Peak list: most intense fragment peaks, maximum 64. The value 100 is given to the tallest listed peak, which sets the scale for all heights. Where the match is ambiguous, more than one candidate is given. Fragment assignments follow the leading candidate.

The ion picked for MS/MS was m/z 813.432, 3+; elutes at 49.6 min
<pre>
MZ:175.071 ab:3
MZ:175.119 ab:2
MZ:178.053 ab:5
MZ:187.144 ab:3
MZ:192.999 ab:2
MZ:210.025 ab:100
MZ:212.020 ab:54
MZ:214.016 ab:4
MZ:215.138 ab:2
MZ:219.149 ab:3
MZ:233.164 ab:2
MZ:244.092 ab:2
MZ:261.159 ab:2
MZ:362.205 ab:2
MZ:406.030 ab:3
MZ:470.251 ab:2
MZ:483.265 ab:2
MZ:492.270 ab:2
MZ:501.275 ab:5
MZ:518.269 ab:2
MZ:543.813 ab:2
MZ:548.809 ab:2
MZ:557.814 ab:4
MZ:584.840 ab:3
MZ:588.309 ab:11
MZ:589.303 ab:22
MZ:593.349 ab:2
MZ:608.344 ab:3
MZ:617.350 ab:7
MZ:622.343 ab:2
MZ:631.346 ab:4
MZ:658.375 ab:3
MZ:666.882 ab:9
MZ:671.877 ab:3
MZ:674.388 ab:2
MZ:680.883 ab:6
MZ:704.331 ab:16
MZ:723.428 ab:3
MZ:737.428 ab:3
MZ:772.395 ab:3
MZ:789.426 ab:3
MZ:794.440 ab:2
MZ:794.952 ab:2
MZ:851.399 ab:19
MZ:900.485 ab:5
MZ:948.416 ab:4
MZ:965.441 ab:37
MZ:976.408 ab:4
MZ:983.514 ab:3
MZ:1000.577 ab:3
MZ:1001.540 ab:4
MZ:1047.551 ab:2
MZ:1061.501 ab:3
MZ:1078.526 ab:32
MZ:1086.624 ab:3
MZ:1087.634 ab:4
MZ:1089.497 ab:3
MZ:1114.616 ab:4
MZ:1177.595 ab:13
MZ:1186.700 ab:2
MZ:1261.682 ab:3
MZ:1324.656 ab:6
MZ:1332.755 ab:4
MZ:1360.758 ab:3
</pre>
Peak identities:
175.119,y1
518.269,y4
589.303,y5
704.331,y6
851.399,y7
965.441,y8
1078.526,y9
1177.595,y10
1324.656,y11
175.071,b2
588.309,b6
772.395,b8
900.485,b9
1001.540,b10
501.275,b10^2+
1114.616,b11
557.814,b11^2+
1261.682,b12
631.346,b12^2+
1360.758,b13
680.883,b13^2+
737.428,b14^2+
794.440,b15^2+
948.416,y8-NH3
1061.501,y9-NH3
244.092,b3-H2O
492.270,b10-H2O^2+
548.809,b11-H2O^2+
622.343,b12-H2O^2+
671.877,b13-H2O^2+
1086.624,a11
1332.755,a13
187.144,int TL-CO
215.138,int TL
233.164,int LF-CO
261.159,int LF
362.205,int TLF
674.388,int PSKTLF
Peptide: SSSGLRPSKTLFVINFDAQNTR
Reliability: 99%
Modifications: none
Molecular formula: C106H172N32O34
Monoisotopic mass: 2437.2714 Da
Share of listed intensity explained: 51%
Backbone bonds with an ion: 14 of 21
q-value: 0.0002
Precursor neutral mass: 2437.274 Da
Residues the ladder does not order: S3-R6, P7-S8, Q19-T21

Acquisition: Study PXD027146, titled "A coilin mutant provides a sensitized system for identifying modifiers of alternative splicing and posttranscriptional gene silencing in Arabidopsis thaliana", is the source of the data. The sample comes from Arabidopsis thaliana. 2-week-old seedlings ground in liquid nitrogen, extracted in SPII+ buffer, anti-FLAG M2 or RFP-trap magnetic bead IP; digested peptides run on an Ultimate 3000 nanoLC with a 90 min gradient on a Q Exactive; Proteome Discoverer search against Araport11. Recorded for this sample: strain: Col-0; material: seedlings; time: 2 weeks old. Digestion of the proteins employed trypsin. Tandem mass spectra were obtained on Q Exactive by means of HCD fragmentation.